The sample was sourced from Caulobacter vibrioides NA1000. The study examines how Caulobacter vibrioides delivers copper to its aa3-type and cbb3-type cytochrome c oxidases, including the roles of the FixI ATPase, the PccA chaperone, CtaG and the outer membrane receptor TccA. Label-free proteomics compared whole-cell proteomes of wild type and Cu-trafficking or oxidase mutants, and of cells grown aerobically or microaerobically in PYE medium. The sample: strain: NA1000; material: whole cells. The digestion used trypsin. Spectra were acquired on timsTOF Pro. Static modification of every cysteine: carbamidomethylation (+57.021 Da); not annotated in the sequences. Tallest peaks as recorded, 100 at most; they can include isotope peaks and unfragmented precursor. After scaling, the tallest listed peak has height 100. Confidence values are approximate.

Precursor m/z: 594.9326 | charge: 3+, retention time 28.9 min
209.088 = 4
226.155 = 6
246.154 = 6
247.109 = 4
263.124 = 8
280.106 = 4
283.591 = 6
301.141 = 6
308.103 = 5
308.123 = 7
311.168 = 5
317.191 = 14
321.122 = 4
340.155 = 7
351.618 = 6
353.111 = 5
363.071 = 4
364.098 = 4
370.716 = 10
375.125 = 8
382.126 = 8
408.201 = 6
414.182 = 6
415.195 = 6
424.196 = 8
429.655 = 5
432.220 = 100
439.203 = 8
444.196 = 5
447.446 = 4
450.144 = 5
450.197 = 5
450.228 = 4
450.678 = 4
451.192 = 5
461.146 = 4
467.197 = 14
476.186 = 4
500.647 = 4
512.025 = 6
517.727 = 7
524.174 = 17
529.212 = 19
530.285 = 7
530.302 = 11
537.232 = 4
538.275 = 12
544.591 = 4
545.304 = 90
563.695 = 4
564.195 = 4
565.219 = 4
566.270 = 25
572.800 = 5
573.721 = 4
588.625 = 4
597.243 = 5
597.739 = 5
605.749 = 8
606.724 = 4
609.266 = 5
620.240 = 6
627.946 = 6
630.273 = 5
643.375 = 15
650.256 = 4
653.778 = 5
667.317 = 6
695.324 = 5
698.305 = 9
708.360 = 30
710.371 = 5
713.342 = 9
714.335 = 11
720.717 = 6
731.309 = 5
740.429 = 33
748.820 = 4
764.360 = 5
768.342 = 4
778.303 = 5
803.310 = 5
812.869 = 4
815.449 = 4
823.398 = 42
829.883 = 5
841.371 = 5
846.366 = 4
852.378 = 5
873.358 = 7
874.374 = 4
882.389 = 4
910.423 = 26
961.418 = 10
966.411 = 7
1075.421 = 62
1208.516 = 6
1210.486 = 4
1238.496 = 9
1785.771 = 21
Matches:
#1 TGNGHVFCSDYIDAAR (high)
Mods: only the fixed ones; Calculated monoisotopic mass: 1781.7791 Da; Precursor mass error: -1.8 ppm; Share of listed intensity explained: 52%; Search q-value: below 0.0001; From protein: Tryptophan halogenase superfamily protein (CCNA_02371, A0A0H3C9M7); Taxon: Caulobacter vibrioides; Residues whose order the peaks leave open: N3-H5, A15-R16
Marked peaks:
  432.220 y4
  545.304 y5
  1075.421 b10
  823.398 y7
  708.360 y6
  910.423 y8
  566.270 b6
  529.212 b10-H2O++
  467.197 b5
  317.191 y3
  538.275 a6
  713.342 b7
  1238.496 b11
  439.203 a5
  873.358 b8
  246.154 y2
  408.201 internal-NGHV
  415.195 y4-NH3
  695.324 b7-H2O
  609.266 y10++
  841.371 y15++
  308.103 internal-FC
  812.869 y14++
  1210.486 a11